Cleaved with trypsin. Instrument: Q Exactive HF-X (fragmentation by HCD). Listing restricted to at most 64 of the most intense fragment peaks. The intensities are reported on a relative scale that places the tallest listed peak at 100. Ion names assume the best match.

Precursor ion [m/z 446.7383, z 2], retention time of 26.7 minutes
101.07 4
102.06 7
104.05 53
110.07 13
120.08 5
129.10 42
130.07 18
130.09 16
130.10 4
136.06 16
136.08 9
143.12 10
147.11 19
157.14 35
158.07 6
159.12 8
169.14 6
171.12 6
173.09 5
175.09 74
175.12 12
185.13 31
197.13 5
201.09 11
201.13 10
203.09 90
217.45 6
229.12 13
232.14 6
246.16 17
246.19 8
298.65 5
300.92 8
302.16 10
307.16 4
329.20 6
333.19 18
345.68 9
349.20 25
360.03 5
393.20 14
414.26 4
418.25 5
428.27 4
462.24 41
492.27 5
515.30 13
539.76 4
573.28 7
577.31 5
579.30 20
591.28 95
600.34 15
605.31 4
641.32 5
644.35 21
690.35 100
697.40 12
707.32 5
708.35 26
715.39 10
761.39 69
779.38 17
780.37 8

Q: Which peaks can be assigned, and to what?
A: 175.12 [y1+ +R] | 393.20 [y3+ +AM[Oxidation]] | 492.27 [y4+ +V] | 579.30 [y5+ +S] | 708.35 [y6+ +E] | 779.38 [y7+ +A] | 185.13 [b2+ +LA] | 329.20 [y3-CH4SO+] | 428.27 [y4-CH4SO+] | 515.30 [y5-CH4SO+] | 644.35 [y6-CH4SO+] | 715.39 [y7-CH4SO+] | 157.14 [a2+] | 102.06 [immonium E] | 104.05 [immonium M]

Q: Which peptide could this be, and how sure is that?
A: LAESVAM[Oxidation]R - high, 99%
Further peaks fit a co-eluting peptide: MAVEETGR (2+, m/z 446.72): 203.09 [b2+] | 232.14 [y2+] | 302.16 [b3+] | 333.19 [y3+] | 462.24 [y4+] | 591.28 [y5+] | 690.35 [y6+] | 761.39 [y7+]